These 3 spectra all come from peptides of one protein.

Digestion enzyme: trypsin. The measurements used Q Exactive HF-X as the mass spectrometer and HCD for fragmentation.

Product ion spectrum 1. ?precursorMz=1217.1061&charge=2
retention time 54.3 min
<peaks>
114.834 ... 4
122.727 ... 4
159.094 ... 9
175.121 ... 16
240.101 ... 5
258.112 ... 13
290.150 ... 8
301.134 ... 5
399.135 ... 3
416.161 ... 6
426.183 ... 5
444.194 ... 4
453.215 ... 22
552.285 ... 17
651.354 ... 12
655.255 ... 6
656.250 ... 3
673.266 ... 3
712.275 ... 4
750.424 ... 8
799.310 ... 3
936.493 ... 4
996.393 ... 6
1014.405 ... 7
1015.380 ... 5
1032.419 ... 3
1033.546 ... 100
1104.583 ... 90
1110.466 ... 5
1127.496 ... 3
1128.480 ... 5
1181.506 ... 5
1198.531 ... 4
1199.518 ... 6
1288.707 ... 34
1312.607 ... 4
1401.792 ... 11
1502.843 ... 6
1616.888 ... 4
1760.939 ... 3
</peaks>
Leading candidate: EQWNDGSNTLAIAPGEVVVYDR, probability 0.99
Annotation:
ion	m/z
imm. W	159.094
y1	175.121
b2-H2O	240.101
b2	258.112
y2	290.150
internal WN	301.134
internal WND	416.161
b3-H2O	426.183
b3	444.194
y3	453.215
y4	552.285
y5	651.354
b5-H2O	655.255
b5	673.266
b6-H2O	712.275
y6	750.424
b7-H2O	799.310
y8	936.493
b9-H2O	1014.405
b9-NH3	1015.380
b9	1032.419
y9	1033.546
y10	1104.583
b10-H2O	1127.496
b10-NH3	1128.480
b11-H2O	1198.531
b11-NH3	1199.518
y12	1288.707
b12-NH3	1312.607
y13	1401.792
y14	1502.843
y15	1616.888
y17	1760.939

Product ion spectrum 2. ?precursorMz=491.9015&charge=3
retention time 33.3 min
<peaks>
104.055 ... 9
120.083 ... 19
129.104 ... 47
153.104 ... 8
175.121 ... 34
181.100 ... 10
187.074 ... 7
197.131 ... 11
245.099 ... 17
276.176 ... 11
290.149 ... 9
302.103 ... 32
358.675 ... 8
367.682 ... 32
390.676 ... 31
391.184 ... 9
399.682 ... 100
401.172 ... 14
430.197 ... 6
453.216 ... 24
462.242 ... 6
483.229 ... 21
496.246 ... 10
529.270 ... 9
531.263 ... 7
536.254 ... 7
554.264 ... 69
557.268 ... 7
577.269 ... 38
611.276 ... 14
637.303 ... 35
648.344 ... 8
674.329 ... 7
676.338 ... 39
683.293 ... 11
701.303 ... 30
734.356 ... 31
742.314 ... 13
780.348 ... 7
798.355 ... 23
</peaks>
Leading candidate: FKDADVPM[Oxidation]TYDR, probability 0.99
Annotation:
ion	m/z
imm. M	104.055
imm. F	120.083
y1	175.121
internal DA	187.074
internal VP	197.131
internal PM[Oxidation]	245.099
b2	276.176
y2	290.149
internal DAD	302.103
y6-CH4SO++	367.682
y6-H2O++	390.676
y6++	399.682
internal DADV	401.172
internal KDAD	430.197
y3	453.216
b4	462.242
y4-H2O	536.254
y4	554.264
b5	577.269
y5-CH4SO	637.303
a6	648.344
b6	676.338
y5-H2O	683.293
y5	701.303
y6-CH4SO	734.356
y6-H2O	780.348
y6	798.355

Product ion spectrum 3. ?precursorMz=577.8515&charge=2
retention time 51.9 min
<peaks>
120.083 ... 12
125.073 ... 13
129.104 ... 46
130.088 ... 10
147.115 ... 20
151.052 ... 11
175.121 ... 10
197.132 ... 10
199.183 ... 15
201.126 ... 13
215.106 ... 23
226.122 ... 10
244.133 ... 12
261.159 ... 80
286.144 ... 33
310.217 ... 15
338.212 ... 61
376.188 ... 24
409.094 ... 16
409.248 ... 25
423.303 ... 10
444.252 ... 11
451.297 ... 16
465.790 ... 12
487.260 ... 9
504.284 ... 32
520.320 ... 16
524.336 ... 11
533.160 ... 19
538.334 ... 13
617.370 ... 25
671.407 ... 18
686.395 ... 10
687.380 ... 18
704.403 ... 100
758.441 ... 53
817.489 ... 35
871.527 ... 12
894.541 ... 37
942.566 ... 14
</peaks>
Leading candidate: [Gln->pyro-Glu]-QLLLSIKDNK, probability 0.99
Annotation:
ion	m/z
y1-H2O	129.104
y1-NH3	130.088
y1	147.115
a2	197.132
internal LS	201.126
y2-NH3	244.133
y2	261.159
a3	310.217
b3	338.212
y3	376.188
y7++	409.248
a4	423.303
internal SIKD	444.252
b4	451.297
y8++	465.790
y4-NH3	487.260
y4	504.284
b5-H2O	520.320
b5	538.334
y5	617.370
y6-H2O	686.395
y6-NH3	687.380
y6	704.403
y7	817.489
b8	894.541
Probable second peptide in the scan: VDALSFIVHR/2 at m/z 578.83, with y1 175.121, b2 215.106, b3 286.144, y4 524.336, y5 671.407, y6 758.441, y7 871.527, y8 942.566

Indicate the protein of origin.
Arginine deiminase (arcA, A0AAW8RAT9, Carnobacterium divergens).

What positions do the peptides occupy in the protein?
QLLLSIKDNK (109-118), FKDADVPMTYDR (200-211), EQWNDGSNTLAIAPGEVVVYDR (347-368).

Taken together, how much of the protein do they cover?
44 of 412 residues covered (11%).